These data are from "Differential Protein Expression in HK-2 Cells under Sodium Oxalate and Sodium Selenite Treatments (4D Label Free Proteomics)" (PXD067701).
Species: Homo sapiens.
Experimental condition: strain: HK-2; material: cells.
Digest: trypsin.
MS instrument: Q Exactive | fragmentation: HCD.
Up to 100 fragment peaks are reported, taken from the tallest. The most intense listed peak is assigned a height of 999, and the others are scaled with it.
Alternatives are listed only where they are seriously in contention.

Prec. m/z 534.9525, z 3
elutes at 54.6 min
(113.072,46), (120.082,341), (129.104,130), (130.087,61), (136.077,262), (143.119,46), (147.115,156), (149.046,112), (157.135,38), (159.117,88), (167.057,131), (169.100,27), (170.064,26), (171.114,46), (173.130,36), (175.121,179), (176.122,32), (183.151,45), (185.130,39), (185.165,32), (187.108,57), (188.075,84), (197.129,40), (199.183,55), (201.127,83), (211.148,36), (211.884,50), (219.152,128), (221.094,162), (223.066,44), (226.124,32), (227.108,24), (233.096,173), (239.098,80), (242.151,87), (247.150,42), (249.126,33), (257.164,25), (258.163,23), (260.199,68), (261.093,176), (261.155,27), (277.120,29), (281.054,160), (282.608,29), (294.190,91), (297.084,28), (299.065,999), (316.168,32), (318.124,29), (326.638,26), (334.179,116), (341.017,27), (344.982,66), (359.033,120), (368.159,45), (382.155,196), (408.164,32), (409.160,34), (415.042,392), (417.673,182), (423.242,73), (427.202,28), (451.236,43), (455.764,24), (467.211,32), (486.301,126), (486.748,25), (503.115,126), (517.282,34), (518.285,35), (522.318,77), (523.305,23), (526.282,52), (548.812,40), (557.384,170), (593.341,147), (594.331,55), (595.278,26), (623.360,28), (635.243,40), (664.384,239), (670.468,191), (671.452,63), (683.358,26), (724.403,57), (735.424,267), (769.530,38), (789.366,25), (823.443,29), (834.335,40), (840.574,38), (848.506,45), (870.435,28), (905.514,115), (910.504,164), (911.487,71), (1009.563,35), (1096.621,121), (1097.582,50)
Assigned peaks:
y1 +K	147.115
y2 +L	260.199
y4 +PE	486.301
y5 +H	623.360
y6 +T	724.403
y8 +SV	910.504
y8^2	455.764
y9 +V	1009.563
y10 +S	1096.621
y10^2	548.812
b2 +ME	261.093
b3 +F	408.164
y1-18	129.104
y1-17	130.087
a2	233.096
imm. F	120.082
Interpretation: MEFVSVSVTHPELK
Estimated confidence: 99%
Formula: C72H115N17O22S; Monoisotopic mass: 1601.8123 Da; Error: +14.5 ppm; Intensity explained: 20%; Bonds covered: 10 of 13; Measured neutral mass: 1601.836 Da; Termini: one end was not made by the enzyme; Order not fixed by the main ion series: M1-E2, S7-V8, P11-E12